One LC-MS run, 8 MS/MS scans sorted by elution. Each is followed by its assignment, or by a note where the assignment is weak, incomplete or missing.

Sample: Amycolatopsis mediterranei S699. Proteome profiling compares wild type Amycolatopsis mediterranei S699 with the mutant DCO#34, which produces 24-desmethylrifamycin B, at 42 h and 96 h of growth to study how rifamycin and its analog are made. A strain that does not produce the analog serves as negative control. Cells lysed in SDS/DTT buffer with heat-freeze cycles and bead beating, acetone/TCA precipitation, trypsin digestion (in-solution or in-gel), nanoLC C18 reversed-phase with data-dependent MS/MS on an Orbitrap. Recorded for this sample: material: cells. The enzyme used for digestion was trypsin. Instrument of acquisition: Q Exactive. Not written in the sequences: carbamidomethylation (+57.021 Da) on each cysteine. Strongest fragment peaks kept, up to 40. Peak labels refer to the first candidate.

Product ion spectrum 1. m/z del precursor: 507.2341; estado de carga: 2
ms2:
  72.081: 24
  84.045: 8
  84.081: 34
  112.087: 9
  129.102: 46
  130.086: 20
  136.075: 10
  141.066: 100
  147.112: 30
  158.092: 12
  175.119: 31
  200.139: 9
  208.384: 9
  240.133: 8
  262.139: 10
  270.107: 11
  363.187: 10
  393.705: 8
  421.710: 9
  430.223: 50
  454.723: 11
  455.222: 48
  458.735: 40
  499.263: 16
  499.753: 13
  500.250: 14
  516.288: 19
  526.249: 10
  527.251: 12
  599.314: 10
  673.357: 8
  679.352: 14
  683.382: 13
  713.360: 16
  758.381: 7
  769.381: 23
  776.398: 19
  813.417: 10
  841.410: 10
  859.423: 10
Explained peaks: -
Possible sequences: not identified

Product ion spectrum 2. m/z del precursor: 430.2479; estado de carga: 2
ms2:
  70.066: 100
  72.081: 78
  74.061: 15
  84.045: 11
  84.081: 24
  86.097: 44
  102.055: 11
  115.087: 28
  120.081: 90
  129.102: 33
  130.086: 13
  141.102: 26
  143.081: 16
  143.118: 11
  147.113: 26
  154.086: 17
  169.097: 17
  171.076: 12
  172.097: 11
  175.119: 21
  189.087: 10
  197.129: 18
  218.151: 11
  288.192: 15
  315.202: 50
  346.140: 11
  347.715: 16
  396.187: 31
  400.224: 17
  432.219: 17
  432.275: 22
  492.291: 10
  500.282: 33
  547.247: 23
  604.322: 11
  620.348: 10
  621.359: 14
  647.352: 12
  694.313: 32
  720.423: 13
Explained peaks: -
Possible sequences: no confident match

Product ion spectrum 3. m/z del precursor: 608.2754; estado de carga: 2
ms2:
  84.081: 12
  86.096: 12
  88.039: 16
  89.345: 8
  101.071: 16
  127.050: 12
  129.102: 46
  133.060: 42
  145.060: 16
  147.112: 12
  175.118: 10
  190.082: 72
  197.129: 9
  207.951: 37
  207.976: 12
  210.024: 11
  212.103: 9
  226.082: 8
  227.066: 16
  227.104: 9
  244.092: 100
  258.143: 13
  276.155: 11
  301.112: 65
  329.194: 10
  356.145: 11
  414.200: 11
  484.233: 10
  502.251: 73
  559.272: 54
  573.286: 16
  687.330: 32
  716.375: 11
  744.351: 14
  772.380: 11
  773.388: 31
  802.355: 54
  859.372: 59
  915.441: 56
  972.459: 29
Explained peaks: -
Possible sequences: not identified

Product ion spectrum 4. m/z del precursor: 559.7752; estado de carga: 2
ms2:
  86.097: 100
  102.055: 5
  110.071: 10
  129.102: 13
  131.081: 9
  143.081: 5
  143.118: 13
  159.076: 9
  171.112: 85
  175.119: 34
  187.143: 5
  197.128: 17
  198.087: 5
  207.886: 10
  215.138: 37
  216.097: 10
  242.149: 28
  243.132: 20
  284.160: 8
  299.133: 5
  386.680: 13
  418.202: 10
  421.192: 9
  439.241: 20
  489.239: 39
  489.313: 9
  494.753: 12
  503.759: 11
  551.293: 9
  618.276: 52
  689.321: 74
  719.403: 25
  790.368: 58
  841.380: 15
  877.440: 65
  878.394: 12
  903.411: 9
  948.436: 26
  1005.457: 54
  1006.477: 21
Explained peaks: -
Possible sequences: no reliable match

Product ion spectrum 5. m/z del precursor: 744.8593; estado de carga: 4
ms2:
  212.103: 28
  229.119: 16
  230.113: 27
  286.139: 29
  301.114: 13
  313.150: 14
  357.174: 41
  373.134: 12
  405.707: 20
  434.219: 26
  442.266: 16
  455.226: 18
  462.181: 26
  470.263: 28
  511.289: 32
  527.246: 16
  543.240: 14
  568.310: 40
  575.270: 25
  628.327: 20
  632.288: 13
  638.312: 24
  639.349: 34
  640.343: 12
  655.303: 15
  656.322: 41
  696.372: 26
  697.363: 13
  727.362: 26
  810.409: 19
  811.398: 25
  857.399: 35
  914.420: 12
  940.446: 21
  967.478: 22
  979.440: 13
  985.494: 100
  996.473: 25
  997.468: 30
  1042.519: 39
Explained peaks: -
Possible sequences: no reliable match

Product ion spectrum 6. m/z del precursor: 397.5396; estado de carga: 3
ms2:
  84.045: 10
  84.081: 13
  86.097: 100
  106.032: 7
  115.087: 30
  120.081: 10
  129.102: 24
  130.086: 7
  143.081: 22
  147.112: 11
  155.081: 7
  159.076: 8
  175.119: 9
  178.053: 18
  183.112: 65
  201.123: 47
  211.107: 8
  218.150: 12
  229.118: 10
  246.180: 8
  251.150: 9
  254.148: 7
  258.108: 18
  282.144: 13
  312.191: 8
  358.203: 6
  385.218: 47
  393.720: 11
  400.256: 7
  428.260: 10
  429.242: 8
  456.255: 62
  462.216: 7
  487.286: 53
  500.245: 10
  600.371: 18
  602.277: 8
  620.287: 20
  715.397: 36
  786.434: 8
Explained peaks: -
Possible sequences: unidentified

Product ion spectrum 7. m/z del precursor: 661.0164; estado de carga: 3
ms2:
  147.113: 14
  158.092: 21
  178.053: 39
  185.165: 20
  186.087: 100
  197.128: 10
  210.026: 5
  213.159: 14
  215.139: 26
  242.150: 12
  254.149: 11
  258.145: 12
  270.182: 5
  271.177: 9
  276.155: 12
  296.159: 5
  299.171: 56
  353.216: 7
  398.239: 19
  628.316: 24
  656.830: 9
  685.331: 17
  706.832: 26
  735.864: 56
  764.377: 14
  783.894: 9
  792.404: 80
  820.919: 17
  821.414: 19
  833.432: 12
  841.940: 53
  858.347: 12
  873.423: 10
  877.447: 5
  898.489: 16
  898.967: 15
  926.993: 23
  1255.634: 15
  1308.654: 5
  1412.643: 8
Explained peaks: -
Possible sequences: no reliable match

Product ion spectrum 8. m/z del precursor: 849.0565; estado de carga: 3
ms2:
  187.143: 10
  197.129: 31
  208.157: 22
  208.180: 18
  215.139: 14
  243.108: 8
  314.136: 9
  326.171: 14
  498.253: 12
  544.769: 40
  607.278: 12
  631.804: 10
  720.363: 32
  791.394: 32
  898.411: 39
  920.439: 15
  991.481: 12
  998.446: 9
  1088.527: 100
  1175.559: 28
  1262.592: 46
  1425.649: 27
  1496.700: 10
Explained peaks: -
Possible sequences: unidentified